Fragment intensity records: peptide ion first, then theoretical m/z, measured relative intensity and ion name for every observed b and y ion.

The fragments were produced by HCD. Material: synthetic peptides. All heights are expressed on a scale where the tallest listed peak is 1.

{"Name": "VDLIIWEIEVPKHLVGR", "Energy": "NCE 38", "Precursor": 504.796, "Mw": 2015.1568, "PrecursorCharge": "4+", "mzs": [175.119, 215.103, 232.140, 291.180, 328.187, 331.209, 355.227, 403.753, 441.271, 444.293, 453.288, 517.809, 554.355, 574.351, 581.352, 638.872, 709.447, 731.912, 740.434, 788.454, 806.500, 905.568, 1034.611, 1147.695, 1276.737], "intensities": [0.123, 0.194, 0.088, 0.187, 0.308, 0.140, 0.059, 0.425, 0.105, 0.226, 0.097, 0.054, 0.012, 0.084, 0.410, 0.071, 0.104, 0.055, 0.009, 0.011, 1.000, 0.153, 0.166, 0.098, 0.053], "label": ["y1", "b2", "y2", "y5²⁺", "b3", "y3", "y6²⁺", "y7²⁺", "b4", "y4", "y8²⁺", "y9²⁺", "b5", "y10²⁺", "y5", "y11²⁺", "y6", "y12²⁺", "b6", "y13²⁺", "y7", "y8", "y9", "y10", "y11"]}

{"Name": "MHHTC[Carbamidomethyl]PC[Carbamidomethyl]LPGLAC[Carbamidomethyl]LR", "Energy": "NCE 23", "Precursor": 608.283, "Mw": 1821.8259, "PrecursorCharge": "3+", "mzs": [175.119, 269.107, 382.652, 393.718, 448.234, 450.260, 462.667, 519.209, 567.736, 578.802, 596.246, 632.355, 652.788, 667.244, 689.376, 777.871, 786.429, 899.513, 924.327, 1037.411], "intensities": [0.022, 0.066, 0.025, 0.646, 0.018, 0.037, 0.356, 0.536, 0.021, 0.067, 0.029, 0.030, 0.028, 0.064, 0.090, 0.022, 1.000, 0.034, 0.073, 0.256], "label": ["y1", "b2", "b6²⁺", "y7²⁺", "y3", "y8²⁺", "b7²⁺", "b8²⁺", "b9²⁺", "y10²⁺", "b10²⁺", "y5", "b11²⁺", "b5", "y6", "y13²⁺", "y7", "y8", "b7", "b8"]}

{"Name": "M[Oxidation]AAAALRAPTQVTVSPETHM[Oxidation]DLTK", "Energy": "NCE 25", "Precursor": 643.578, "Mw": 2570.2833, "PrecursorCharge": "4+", "mzs": [147.113, 219.080, 248.160, 290.117, 361.154, 361.245, 380.687, 386.710, 431.210, 432.191, 476.271, 485.761, 491.913, 544.258, 545.275, 549.790, 587.774, 599.324, 600.633, 624.312, 637.308, 649.848, 676.346, 687.832, 714.040, 737.366, 737.719, 742.898, 760.366, 761.398, 772.413, 785.078, 801.396, 808.757, 851.919, 861.413, 900.446, 1087.509, 1174.541, 1273.609], "intensities": [0.046, 0.721, 0.026, 0.417, 0.134, 0.046, 0.036, 0.022, 0.081, 0.066, 0.015, 0.027, 0.015, 0.247, 0.061, 0.064, 0.213, 0.094, 0.028, 0.076, 0.173, 0.059, 0.076, 0.196, 0.312, 0.120, 0.551, 0.026, 0.063, 0.912, 0.063, 1.000, 0.033, 0.156, 0.025, 0.043, 0.030, 0.167, 0.110, 0.032], "label": ["y1", "b2", "y2", "b3", "b4", "y3", "y6²⁺", "b8²⁺", "y7²⁺", "b5", "y4", "b10²⁺", "y13³⁺", "y9²⁺", "b6", "b11²⁺", "y10²⁺", "b12²⁺", "y16³⁺", "y17³⁺", "y11²⁺", "b13²⁺", "y18³⁺", "y12²⁺", "y19³⁺", "y13²⁺", "y20³⁺", "b15²⁺", "y6", "y21³⁺", "b8", "y22³⁺", "y14²⁺", "y23³⁺", "y15²⁺", "y7", "y16²⁺", "y9", "y10", "y11"]}

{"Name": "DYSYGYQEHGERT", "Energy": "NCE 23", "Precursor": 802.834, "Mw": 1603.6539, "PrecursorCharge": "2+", "mzs": [276.167, 279.098, 366.130, 405.209, 462.231, 510.231, 529.193, 538.741, 586.214, 599.290, 620.273, 663.789, 728.332, 743.305, 745.321, 749.278, 856.391, 877.336, 1006.379, 1019.454, 1076.476, 1143.438, 1239.539, 1326.571, 1329.502], "intensities": [0.139, 0.187, 0.260, 0.053, 0.426, 0.041, 0.023, 0.240, 0.106, 0.353, 0.562, 1.000, 0.229, 0.451, 0.873, 0.093, 0.345, 0.052, 0.105, 0.155, 0.451, 0.125, 0.117, 0.082, 0.053], "label": ["y2", "b2", "b3", "y3", "y4", "y8²⁺", "b4", "y9²⁺", "b5", "y5", "y10²⁺", "y11²⁺", "y6", "b12²⁺", "y12²⁺", "b6", "y7", "b7", "b8", "y8", "y9", "b9", "y10", "y11", "b11"]}

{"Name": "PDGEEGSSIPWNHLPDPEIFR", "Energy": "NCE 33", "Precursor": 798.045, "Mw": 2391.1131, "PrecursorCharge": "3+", "mzs": [175.119, 213.087, 270.108, 322.187, 399.151, 435.271, 437.227, 493.769, 528.194, 585.215, 619.320, 661.367, 672.247, 703.802, 759.279, 760.344, 760.886, 776.394, 817.428, 872.363, 873.446, 904.460, 932.971, 986.531, 997.492, 1090.524, 1123.589, 1148.037, 1237.632, 1269.538, 1520.765], "intensities": [0.099, 0.181, 0.107, 0.023, 0.127, 0.042, 0.013, 0.022, 0.085, 0.019, 0.013, 1.000, 0.024, 0.128, 0.038, 0.015, 0.225, 0.038, 0.016, 0.090, 0.648, 0.018, 0.059, 0.153, 0.028, 0.039, 0.048, 0.029, 0.028, 0.035, 0.089], "label": ["y1", "b2", "b3", "y2", "b4", "y3", "y7²⁺", "y8²⁺", "b5", "b6", "y10²⁺", "y5", "b7", "b13²⁺", "b8", "b14²⁺", "y12²⁺", "y6", "y13²⁺", "b9", "y7", "y15²⁺", "y16²⁺", "y8", "y17²⁺", "y19²⁺", "y9", "y20²⁺", "y10", "b12", "y12"]}

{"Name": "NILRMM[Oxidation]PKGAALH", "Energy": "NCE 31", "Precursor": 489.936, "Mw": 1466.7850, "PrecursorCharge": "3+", "mzs": [156.077, 228.134, 249.163, 269.161, 298.679, 314.684, 340.198, 341.218, 347.206, 388.201, 411.235, 420.723, 468.257, 486.244, 497.319, 529.286, 564.294, 564.804, 596.352, 600.323, 620.836, 628.360, 656.865, 677.378, 693.404, 775.395, 1000.543], "intensities": [1.000, 0.117, 0.013, 0.064, 0.006, 0.010, 0.027, 0.016, 0.060, 0.015, 0.018, 0.009, 0.211, 0.007, 0.055, 0.025, 0.036, 0.034, 0.038, 0.039, 0.300, 0.047, 0.043, 0.036, 0.063, 0.155, 0.007], "label": ["y1", "b2", "b4²⁺", "y2", "y6²⁺", "b5²⁺", "y3", "b3", "y7²⁺", "b6²⁺", "y4", "y8²⁺", "y5", "y9²⁺", "b4", "b9²⁺", "y10²⁺", "b10²⁺", "y6", "b11²⁺", "y11²⁺", "b5", "b12²⁺", "y12²⁺", "y7", "b6", "b8"]}

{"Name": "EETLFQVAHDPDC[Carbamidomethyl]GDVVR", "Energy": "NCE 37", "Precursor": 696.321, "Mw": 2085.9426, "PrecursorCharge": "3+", "mzs": [175.119, 259.092, 360.140, 373.256, 459.211, 545.304, 585.254, 670.307, 705.335, 734.336, 807.870, 820.362, 917.415, 1032.442, 1169.500, 1240.537], "intensities": [0.372, 0.155, 0.063, 0.202, 0.076, 0.104, 0.109, 0.065, 0.325, 0.074, 0.094, 0.049, 1.000, 0.195, 0.137, 0.099], "label": ["y1", "b2", "b3", "y3", "y8²⁺", "y5", "y10²⁺", "y12²⁺", "y6", "y13²⁺", "y14²⁺", "y7", "y8", "y9", "y10", "y11"]}

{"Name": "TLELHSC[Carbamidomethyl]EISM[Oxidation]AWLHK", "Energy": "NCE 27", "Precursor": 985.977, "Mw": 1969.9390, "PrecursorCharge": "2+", "mzs": [284.172, 344.182, 397.256, 583.335, 594.325, 681.357, 757.848, 814.390, 841.387, 878.911, 888.440, 912.924, 1001.524, 1083.514, 1290.597, 1317.581, 1377.629, 1388.618, 1514.688, 1574.698, 1687.782], "intensities": [0.890, 0.775, 0.456, 0.258, 0.744, 0.626, 0.991, 0.991, 0.262, 0.552, 0.355, 0.841, 0.309, 0.607, 0.396, 0.225, 1.000, 0.374, 0.302, 0.447, 0.575], "label": ["y2", "b3", "y3", "y4", "b5", "b6", "y12²⁺", "y13²⁺", "b7", "y14²⁺", "y7", "b15²⁺", "y8", "b9", "y10", "b11", "y11", "b12", "y12", "b13", "b14"]}

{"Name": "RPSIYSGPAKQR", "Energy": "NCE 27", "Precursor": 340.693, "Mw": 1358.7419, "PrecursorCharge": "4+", "mzs": [175.119, 251.658, 254.161, 300.185, 302.831, 303.178, 328.696, 341.193, 372.212, 431.272, 453.743, 454.277, 502.310, 599.362, 617.341, 656.384, 743.416, 906.479], "intensities": [0.070, 0.007, 0.378, 0.307, 0.011, 0.071, 0.358, 1.000, 0.623, 0.108, 0.400, 0.228, 0.146, 0.136, 0.015, 0.174, 0.140, 0.008], "label": ["y1", "y4²⁺", "b2", "y5²⁺", "y8³⁺", "y2", "y6²⁺", "b3", "y7²⁺", "y3", "y8²⁺", "b4", "y4", "y5", "b5", "y6", "y7", "y8"]}

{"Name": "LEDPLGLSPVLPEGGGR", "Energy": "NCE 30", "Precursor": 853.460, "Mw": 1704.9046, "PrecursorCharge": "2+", "mzs": [175.119, 243.134, 358.161, 441.246, 455.214, 568.298, 572.279, 674.883, 685.363, 738.403, 825.435, 881.484, 968.516, 1081.600, 1138.621], "intensities": [0.448, 0.313, 0.258, 0.143, 0.183, 0.169, 0.746, 0.300, 0.336, 0.398, 0.363, 1.000, 0.911, 0.192, 0.552], "label": ["y1", "b2", "b3", "y9²⁺", "b4", "b5", "y6", "y14²⁺", "y7", "b7", "b8", "y9", "y10", "y11", "y12"]}